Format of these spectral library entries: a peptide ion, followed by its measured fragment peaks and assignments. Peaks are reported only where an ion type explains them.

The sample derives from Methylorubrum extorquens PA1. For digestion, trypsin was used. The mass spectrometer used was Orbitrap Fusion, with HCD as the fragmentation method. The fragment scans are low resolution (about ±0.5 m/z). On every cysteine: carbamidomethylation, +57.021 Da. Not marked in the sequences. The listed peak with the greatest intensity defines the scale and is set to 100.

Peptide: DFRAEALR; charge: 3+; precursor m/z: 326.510
	mass=120.16;height=36 <Imm-F>
	mass=157.12;height=18 <y1-18>
	mass=175.07;height=100 <y1>
	mass=235.06;height=29 <a2>
	mass=271.17;height=9 <y2-17 or y5-18^2>
	mass=288.10;height=40 <y2>
	mass=358.30;height=57 <y6^2>
	mass=359.18;height=69 <y3>
	mass=360.17;height=16 <y3 M+1>
	mass=419.18;height=18 <b3>
	mass=431.95;height=26 <y7^2>
	mass=559.36;height=21 <y5>
	mass=560.48;height=5 <y5 M+1>
Posterior probability: 0.99

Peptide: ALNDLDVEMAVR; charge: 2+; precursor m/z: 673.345
	mass=157.03;height=68 <a2 or y1-18>
	mass=175.17;height=10 <y1>
	mass=185.23;height=33 <b2>
	mass=299.27;height=10 <b3>
	mass=328.21;height=6 <y3-17>
	mass=345.20;height=10 <y3>
	mass=397.14;height=11 <b4-17>
	mass=414.17;height=30 <b4>
	mass=476.30;height=21 <y4>
	mass=499.35;height=8 <a5>
	mass=581.31;height=9 <y10^2>
	mass=587.40;height=13 <y5-18>
	mass=605.33;height=48 <y5>
	mass=606.32;height=19 <y5 M+1>
	mass=664.39;height=7 <prec-18^2>
	mass=665.19;height=8 <prec-17^2>
	mass=704.42;height=53 <y6>
	mass=705.49;height=8 <y6 M+1>
	mass=801.36;height=7 <y7-18>
	mass=819.47;height=100 <y7>
	mass=820.54;height=20 <y7 M+1>
	mass=932.64;height=29 <y8>
	mass=933.59;height=10 <y8 M+1>
	mass=1047.60;height=26 <y9>
	mass=1048.52;height=8 <y9 M+1>
	mass=1161.64;height=22 <y10>
	mass=1162.70;height=10 <y10 M+1>
Posterior probability: 0.99

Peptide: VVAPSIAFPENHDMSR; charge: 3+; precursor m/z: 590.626
	mass=120.17;height=10 <Imm-F>
	mass=157.15;height=10 <y1-18>
	mass=171.21;height=73 <a2>
	mass=199.22;height=60 <b2>
	mass=270.14;height=18 <b3>
	mass=393.17;height=7 <y3>
	mass=493.32;height=94 <y8^2>
	mass=500.88;height=32 <y13^3>
	mass=508.25;height=18 <y4>
	mass=566.82;height=46 <y9^2>
	mass=602.23;height=31 <y10^2>
	mass=645.42;height=8 <y5>
	mass=658.96;height=22 <y11^2>
	mass=702.44;height=34 <y12^2>
	mass=750.89;height=37 <y13^2>
	mass=759.44;height=12 <y6>
	mass=786.36;height=12 <y14^2>
	mass=888.48;height=6 <y7>
	mass=985.50;height=100 <y8>
	mass=986.51;height=29 <y8 M+1>
	mass=1132.53;height=22 <y9>
	mass=1133.57;height=7 <y9 M+1>
	mass=1203.60;height=16 <y10>
Posterior probability: 0.99